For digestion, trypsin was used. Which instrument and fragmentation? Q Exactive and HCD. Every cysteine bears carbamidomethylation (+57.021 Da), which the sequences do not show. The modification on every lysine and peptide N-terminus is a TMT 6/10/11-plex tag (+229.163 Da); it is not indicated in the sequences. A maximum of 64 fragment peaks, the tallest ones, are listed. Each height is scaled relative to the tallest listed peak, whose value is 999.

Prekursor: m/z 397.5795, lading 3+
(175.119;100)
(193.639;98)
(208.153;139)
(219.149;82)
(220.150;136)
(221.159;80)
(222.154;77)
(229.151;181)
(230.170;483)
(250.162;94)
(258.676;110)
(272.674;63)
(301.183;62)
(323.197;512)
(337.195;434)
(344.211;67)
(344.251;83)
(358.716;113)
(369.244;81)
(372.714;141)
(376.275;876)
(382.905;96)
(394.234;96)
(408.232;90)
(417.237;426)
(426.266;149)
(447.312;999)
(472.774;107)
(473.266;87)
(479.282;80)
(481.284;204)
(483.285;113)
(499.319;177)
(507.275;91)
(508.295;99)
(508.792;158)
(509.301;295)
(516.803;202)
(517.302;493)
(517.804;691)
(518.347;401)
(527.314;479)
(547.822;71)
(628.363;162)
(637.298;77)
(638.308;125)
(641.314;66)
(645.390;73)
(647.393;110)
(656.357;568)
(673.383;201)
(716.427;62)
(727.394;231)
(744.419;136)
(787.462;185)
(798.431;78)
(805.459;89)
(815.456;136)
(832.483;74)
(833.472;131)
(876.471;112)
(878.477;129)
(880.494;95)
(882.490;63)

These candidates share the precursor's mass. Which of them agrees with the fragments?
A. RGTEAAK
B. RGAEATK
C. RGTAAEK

A = RGTEAAK. The matched b and y ions number 13 for A, 6 for B and 8 for C.

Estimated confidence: confident
What each peak is: y2 at 447.312; y1 at 376.275; b4-NH3 at 656.357; cleaved tag at 230.170; b3-NH3 at 527.314; b4^2+ at 337.195; y3 at 518.347; b5-NH3 at 727.394; b4 at 673.383; a6 at 787.462; b2-NH3 at 426.266; b5^2+ at 372.714; b5 at 744.419; b6 at 815.456; y4 at 647.393; b1^2+ at 193.639; b6^2+ at 408.232; y6 at 805.459; b6-NH3 at 798.431; a4 at 645.390; b3^2+ at 272.674; a5 at 716.427